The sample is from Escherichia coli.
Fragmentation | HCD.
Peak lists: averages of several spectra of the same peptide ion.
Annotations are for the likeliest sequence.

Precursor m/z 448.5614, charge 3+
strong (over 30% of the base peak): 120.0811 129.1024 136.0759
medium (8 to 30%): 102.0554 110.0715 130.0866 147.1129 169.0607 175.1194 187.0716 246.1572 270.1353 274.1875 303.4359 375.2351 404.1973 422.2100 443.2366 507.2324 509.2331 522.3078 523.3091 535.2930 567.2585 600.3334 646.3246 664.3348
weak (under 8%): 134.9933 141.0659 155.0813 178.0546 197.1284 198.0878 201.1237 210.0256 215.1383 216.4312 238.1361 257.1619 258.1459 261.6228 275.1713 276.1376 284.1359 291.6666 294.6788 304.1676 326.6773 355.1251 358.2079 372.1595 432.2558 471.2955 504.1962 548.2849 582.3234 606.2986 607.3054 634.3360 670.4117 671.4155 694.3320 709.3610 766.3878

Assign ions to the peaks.
- 147.1129: y1 +K
- 275.1713: y2 +Q
- 422.2100: y3 +M(ox)
- 535.2930: y4 +L
- 664.3348: y5 +E
- 276.1376: b2 +M(ox)K
- 404.1973: b3 +Q
- 567.2585: b4 +Y
- 284.1359: b4++
- 129.1024: y1-H2O
- 130.0866: y1-NH3
- 257.1619: y2-H2O
- 258.1459: y2-NH3
- 358.2079: y3-CH4SO
- 471.2955: y4-CH4SO
- 600.3334: y5-CH4SO
- 646.3246: y5-H2O
- 102.0554: imm(E)
- 136.0759: imm(Y)

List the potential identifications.
M(ox)KQYLELM(ox)QK (secure)

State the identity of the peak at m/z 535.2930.
The annotation at m/z 535.2930 is y4, which stands for the last 4 residues (LMQK), charge 1+.